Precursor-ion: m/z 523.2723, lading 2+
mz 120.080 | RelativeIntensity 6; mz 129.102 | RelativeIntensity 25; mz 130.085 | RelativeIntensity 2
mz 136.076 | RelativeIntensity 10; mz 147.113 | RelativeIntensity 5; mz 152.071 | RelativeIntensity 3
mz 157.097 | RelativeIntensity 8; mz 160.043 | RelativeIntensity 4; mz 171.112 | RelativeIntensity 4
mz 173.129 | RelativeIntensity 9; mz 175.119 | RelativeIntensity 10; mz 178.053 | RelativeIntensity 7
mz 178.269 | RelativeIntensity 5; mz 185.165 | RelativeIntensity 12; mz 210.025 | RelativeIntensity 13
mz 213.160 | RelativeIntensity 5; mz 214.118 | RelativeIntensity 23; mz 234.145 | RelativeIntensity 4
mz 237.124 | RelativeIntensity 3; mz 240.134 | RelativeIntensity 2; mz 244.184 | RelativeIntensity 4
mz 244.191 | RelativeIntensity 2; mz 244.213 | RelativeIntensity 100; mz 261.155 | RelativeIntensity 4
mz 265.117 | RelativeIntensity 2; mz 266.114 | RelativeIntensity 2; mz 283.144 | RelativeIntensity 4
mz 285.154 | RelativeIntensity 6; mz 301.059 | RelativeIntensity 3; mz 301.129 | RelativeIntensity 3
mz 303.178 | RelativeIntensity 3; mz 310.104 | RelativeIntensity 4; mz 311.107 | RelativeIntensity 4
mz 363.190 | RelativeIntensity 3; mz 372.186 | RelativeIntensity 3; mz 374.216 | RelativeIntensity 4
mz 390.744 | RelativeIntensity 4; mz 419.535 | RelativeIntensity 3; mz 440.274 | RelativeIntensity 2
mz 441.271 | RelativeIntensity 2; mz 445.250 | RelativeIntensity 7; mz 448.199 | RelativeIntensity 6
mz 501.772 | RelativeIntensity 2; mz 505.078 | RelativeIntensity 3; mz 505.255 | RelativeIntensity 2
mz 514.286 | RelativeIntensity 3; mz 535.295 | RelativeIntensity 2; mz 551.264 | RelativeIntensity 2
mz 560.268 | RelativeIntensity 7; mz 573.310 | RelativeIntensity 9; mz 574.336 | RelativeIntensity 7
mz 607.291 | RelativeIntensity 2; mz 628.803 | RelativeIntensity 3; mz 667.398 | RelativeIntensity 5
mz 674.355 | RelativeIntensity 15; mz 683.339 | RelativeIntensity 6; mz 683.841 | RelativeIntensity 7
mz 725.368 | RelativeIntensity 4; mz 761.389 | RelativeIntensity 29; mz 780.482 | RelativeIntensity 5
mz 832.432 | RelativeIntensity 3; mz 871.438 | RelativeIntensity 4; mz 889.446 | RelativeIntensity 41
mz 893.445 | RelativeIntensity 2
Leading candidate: (carb)-IGASTQAAQR, 0.85 or anything else, 0.15
Mods: carbamylation on the N-terminus
Error: -1.1 ppm
Explained intensity: 39%
Bonds covered: 9 of 9
Source protein: Carboxylesterase 1D (Ces1d, Q8VCT4)
Protein positions: 527-536
Species: Mus musculus
Ions assigned: 889.446: y9, 761.389: y7, 129.102: a1, 214.118: b2, 674.355: y6, 175.119: y1, 573.310: y5, 157.097: b1, 445.250: y4, 285.154: b3, 871.438: b9, 725.368: b8-18, 374.216: y3, 832.432: y8, 303.178: y2, 372.186: b4

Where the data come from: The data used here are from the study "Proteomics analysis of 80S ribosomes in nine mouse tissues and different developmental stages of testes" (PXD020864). The sample originates from Mus musculus. Conditions of this sample: material: liver; time: adult; extract: 80S ribosome (monosome) proteins. Protease for the digest: trypsin. Mass spectrometer Orbitrap Fusion Lumos, fragmentation HCD.